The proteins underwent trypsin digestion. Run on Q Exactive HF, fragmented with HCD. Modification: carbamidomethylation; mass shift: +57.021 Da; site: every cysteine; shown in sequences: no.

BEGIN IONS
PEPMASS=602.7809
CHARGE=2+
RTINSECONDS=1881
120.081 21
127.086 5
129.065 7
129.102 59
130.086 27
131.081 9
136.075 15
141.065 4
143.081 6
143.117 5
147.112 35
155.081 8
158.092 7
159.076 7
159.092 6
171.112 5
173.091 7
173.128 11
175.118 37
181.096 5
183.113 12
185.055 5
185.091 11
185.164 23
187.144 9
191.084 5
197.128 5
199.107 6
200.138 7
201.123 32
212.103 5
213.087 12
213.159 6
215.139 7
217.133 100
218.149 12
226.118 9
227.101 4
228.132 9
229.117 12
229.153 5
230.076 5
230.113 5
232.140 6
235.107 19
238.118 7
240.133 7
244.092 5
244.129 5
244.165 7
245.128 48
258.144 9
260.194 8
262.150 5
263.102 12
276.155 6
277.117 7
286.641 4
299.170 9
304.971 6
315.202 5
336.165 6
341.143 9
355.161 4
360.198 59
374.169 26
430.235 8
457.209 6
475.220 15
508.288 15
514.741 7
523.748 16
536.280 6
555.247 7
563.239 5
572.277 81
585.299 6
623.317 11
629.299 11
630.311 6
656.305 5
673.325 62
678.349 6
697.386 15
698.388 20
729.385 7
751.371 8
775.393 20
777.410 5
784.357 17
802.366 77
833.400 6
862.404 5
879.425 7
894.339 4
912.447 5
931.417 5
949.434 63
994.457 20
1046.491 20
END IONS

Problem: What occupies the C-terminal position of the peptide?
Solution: Arginine, written R.

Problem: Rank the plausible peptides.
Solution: GTPFETPDQGR (0.99)

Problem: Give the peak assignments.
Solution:
y5: 572.277
y7: 802.366
y8: 949.434
y6: 673.325
y3: 360.198
y1: 175.118
internal-PFE: 374.169
imm(F): 120.081
y9: 1046.491
y7-H2O: 784.357
y9^2: 523.748
y4: 475.220
a3: 228.132
internal-PDQ: 341.143
a2: 131.081
y5-NH3: 555.247
b3-H2O: 238.118
b2: 159.076
y1-NH3: 158.092
y9-H2O^2: 514.741
y2: 232.140
y8-H2O: 931.417
y5^2: 286.641
b2-H2O: 141.065

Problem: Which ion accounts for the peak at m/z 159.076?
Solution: The peak at m/z 159.076 is assigned to b2, which represents the first 2 residues (GT), charge 1+.

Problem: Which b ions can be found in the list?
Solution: b2.

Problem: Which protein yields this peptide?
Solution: ORM1-like protein 1 (Ormdl1, Q921I0), residues 69 to 79; number of other genes with the same peptide: 1.

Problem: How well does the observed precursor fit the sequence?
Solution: Expected m/z 602.7833; deviation -4.0 ppm.